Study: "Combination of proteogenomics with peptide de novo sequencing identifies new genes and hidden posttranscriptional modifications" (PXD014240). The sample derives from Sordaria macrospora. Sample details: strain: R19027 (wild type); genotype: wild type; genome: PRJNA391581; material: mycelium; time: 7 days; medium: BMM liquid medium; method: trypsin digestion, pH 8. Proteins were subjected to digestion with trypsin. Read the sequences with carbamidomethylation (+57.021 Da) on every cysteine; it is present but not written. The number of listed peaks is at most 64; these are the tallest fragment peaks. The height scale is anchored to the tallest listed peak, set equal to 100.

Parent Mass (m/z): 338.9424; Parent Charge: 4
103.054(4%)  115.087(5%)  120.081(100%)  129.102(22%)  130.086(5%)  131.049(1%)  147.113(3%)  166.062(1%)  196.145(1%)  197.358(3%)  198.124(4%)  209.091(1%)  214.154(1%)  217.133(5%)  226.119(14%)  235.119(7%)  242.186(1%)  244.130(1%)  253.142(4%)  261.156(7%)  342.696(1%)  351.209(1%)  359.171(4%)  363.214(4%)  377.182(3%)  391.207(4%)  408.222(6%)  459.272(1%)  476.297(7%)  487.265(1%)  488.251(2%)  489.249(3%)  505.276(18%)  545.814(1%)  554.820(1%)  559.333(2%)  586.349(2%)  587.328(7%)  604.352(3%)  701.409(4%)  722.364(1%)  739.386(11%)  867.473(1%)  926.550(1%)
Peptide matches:
  FPQIKPHPFNK (0.99)
Mods: none; Mass error: +0.3 ppm; Explained intensity: 83%; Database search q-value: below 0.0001; Protein match: Protein kinase domain-containing protein (SMACR_04408, A0A8S8ZN98); Position in protein: 251-261
Annotation:
m/z 147.113: y1 +K
m/z 261.156: y2 +N
m/z 408.222: y3 +F
m/z 505.276: y4 +P
m/z 253.142: y4++
m/z 739.386: y6 +PH
m/z 867.473: y7 +K
m/z 554.820: y9++ +QI
m/z 129.102: y1-H2O
m/z 130.086: y1-NH3
m/z 244.130: y2-NH3
m/z 487.265: y4-H2O
m/z 488.251: y4-NH3
m/z 722.364: y6-NH3
m/z 217.133: a2
m/z 198.124: int. PQ-CO
m/z 226.119: int. PQ
m/z 235.119: int. PH
m/z 242.186: int. IK
m/z 359.171: int. PFN
m/z 363.214: int. KPH
m/z 476.297: int. IKPH
m/z 701.409: int. PQIKPH
m/z 120.081: F immonium